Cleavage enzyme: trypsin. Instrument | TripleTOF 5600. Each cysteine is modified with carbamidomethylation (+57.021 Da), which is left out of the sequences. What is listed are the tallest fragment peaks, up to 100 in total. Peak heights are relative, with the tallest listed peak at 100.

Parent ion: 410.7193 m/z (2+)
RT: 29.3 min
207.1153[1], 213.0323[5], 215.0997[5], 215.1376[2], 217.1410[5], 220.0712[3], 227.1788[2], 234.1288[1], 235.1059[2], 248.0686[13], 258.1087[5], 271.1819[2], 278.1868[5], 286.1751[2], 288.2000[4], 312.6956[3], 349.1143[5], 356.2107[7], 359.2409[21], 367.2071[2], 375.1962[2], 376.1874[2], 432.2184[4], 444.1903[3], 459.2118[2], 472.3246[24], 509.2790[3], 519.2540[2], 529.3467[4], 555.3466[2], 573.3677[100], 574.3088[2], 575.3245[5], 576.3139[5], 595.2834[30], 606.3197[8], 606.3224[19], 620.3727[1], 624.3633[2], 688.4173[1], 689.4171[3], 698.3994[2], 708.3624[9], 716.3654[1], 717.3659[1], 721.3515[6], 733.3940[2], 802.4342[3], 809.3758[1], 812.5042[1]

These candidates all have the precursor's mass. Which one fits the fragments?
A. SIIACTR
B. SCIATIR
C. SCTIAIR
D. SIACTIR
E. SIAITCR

C, SCTIAIR.

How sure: very strong, 98%
Annotated peaks:
ion	m/z
int TI	215.1376
a2+	220.0712
b2+	248.0686
y2-NH3+	271.1819
y5-H2O++	278.1868
int TIA	286.1751
y2+	288.2000
b3+	349.1143
y3+	359.2409
y6++	367.2071
b4-H2O+	444.1903
y4+	472.3246
y5+	573.3677
y6-NH3+	716.3654
y6+	733.3940